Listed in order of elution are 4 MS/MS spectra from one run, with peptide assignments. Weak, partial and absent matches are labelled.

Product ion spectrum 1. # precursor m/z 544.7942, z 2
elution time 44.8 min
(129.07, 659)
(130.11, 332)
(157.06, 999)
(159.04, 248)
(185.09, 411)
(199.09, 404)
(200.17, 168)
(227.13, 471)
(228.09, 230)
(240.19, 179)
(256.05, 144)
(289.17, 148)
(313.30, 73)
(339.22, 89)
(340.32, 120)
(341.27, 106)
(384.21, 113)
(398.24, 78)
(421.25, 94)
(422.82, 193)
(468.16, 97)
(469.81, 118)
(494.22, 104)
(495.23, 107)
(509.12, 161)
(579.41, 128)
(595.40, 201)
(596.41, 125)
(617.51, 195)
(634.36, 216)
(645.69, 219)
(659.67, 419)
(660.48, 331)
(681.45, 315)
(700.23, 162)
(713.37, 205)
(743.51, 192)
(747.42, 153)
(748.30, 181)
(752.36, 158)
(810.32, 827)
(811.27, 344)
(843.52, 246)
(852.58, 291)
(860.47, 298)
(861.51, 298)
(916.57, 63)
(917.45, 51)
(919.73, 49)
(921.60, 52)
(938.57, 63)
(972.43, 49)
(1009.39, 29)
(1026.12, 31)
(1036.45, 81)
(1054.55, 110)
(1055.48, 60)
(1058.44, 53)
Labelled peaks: none
Putative IDs: none found
Observed mass: 1087.574 Da

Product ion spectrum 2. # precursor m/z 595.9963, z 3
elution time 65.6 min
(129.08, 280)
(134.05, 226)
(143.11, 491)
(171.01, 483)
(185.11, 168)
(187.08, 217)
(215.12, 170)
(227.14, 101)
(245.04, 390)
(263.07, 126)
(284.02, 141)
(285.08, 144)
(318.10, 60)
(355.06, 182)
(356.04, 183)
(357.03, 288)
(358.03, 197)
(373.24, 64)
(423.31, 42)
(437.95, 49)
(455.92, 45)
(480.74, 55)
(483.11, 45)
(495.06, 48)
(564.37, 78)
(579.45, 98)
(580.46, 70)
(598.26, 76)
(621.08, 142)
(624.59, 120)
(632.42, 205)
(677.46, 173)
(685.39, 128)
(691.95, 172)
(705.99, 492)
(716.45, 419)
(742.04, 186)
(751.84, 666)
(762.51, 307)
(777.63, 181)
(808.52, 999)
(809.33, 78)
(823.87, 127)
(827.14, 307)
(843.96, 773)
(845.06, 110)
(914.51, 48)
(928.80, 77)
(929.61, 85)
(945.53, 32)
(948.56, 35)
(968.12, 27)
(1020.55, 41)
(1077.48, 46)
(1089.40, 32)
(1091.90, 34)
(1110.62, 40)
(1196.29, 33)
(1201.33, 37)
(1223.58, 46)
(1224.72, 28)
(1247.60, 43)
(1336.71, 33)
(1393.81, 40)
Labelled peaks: none
Putative IDs: unknown
Observed mass: 1784.967 Da

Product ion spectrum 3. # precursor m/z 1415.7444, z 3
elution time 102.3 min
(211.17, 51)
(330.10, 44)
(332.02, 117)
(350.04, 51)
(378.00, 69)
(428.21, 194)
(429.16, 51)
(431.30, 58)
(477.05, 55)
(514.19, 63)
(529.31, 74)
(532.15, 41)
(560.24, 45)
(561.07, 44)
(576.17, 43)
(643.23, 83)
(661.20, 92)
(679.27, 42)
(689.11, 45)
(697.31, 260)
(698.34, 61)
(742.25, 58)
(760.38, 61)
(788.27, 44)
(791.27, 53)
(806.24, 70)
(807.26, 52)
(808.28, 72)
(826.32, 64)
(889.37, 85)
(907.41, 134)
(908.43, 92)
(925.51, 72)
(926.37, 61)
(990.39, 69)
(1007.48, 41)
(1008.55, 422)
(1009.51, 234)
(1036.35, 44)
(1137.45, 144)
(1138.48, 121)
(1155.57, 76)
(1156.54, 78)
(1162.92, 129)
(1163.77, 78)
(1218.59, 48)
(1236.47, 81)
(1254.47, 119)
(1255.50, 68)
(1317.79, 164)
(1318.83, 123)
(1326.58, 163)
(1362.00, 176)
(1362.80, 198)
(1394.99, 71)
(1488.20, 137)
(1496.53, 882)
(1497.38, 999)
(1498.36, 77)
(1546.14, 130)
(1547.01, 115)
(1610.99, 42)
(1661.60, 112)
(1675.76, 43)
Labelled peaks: none
Putative IDs: no peptide assigned
Observed mass: 4244.211 Da

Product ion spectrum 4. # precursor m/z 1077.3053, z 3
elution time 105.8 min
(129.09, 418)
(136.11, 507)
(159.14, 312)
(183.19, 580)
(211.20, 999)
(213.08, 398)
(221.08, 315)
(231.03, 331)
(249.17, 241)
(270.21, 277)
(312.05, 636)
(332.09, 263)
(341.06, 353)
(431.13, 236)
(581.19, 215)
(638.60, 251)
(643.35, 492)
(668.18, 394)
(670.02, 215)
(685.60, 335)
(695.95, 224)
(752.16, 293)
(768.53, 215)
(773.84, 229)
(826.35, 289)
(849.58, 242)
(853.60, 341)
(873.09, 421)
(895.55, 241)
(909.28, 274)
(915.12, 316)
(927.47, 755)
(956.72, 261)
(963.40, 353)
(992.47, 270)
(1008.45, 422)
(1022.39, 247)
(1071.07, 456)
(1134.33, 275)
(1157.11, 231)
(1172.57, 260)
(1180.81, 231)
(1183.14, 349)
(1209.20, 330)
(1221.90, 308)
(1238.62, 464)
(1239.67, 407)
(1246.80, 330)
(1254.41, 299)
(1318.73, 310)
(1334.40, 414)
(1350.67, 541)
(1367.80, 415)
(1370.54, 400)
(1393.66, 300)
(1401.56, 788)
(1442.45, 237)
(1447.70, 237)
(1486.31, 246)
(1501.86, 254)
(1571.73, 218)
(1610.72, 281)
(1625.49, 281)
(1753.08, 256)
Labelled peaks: none
Putative IDs: none found
Observed mass: 3228.894 Da

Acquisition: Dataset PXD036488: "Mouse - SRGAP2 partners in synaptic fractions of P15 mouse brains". Sample species: Mus musculus. The sample: strain: Swiss; material: brain synaptic membrane fraction; time: postnatal day 15; extract: co-immunoprecipitation, on-bead tryptic digest. Enzymatic digestion was performed using trypsin. These are HCD spectra acquired on Orbitrap Fusion. Fragment masses are of low resolution, good to about 0.5 m/z.